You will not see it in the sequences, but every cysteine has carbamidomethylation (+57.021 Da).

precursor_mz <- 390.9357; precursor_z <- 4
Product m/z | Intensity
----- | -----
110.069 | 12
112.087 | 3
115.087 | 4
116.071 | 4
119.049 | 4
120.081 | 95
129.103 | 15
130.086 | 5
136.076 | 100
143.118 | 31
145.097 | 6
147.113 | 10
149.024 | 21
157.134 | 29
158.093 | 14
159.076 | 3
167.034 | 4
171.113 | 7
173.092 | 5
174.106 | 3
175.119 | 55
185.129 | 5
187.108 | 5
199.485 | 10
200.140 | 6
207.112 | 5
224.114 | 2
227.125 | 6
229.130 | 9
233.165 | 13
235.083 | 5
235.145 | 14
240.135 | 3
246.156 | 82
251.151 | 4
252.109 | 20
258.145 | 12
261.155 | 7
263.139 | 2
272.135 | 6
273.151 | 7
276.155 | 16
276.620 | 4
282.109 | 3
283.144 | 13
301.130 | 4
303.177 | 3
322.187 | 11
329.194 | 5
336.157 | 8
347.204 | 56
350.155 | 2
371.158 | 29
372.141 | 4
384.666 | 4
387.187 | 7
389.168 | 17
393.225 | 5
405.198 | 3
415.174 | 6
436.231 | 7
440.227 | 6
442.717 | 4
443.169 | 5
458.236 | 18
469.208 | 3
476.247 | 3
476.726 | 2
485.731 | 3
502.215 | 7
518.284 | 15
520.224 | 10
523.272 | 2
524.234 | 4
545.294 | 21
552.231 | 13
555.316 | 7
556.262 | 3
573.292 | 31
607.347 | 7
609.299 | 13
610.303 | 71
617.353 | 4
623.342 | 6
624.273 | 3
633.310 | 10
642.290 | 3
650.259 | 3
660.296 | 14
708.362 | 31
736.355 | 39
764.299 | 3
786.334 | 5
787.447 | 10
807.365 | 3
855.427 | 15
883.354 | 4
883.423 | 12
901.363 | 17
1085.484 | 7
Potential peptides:
- ALHNHYFSDETAR | 0.99
Share of listed intensity explained: 59%; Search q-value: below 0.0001; Measured neutral mass: 1559.714 Da
Identified fragments: 175.119 -> y1, 246.156 -> y2, 347.204 -> y3, 174.106 -> y3++, 476.247 -> y4, 185.129 -> b2, 322.187 -> b3, 436.231 -> b4, 573.292 -> b5, 736.355 -> b6, 883.423 -> b7, 485.731 -> b8++, 1085.484 -> b9, 158.093 -> y1-NH3, 229.130 -> y2-NH3, 329.194 -> y3-H2O, 458.236 -> y4-H2O, 660.296 -> y6-H2O, 807.365 -> y7-H2O, 556.262 -> b5-NH3, 476.726 -> b8-H2O++, 157.134 -> a2, 545.294 -> a5, 708.362 -> a6, 855.427 -> a7, 145.097 -> TA-CO internal, 173.092 -> TA internal, 224.114 -> HN-CO internal, 251.151 -> LH internal, 252.109 -> HN internal, 301.130 -> HY internal, 389.168 -> HNH internal, 415.174 -> NHY internal, 552.231 -> HNHY internal, 110.069 -> imm H, 112.087 -> imm R-NH3, 120.081 -> imm F, 136.076 -> imm Y
Probable second peptide in the scan: AVSEAFR (2+, m/z 390.21): 171.113 -> b2, 258.145 -> b3, 387.187 -> b4, 393.225 -> y3, 609.299 -> y5

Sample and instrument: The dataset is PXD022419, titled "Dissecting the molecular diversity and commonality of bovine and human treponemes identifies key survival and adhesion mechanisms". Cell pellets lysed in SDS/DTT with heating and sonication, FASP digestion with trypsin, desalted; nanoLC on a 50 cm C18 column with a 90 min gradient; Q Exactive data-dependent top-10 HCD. Sample details: organism: Treponema phagedenis; material: cell pellet. The proteins were cleaved with trypsin. Mass spectrometer used: Q Exactive.